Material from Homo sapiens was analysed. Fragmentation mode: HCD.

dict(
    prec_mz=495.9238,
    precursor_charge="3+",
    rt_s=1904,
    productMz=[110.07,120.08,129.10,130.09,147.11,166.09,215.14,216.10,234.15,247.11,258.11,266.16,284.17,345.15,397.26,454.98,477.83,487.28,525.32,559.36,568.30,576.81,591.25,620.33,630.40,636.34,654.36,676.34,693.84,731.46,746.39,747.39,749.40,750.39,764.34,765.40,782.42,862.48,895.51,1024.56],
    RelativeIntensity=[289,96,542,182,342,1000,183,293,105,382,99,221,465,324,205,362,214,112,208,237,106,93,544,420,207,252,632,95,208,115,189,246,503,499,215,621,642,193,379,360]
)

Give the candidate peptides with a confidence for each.
- VM[+15.9949]SQEIQEQLHK | 90%

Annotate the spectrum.
110.07 immonium H | 129.10 y1-H2O | 130.09 y1-NH3 | 147.11 y1 | 216.10 SQ internal | 247.11 b2 | 258.11 QE internal | 266.16 y2-H2O | 284.17 y2 | 345.15 SQE internal | 397.26 y3 | 525.32 y4 | 568.30 y9-NH3 2+ | 576.81 y9 2+ | 591.25 b5 | 620.33 y10 2+ | 654.36 y5 | 693.84 y11 2+ | 765.40 y6-NH3 | 782.42 y6 | 895.51 y7 | 1024.56 y8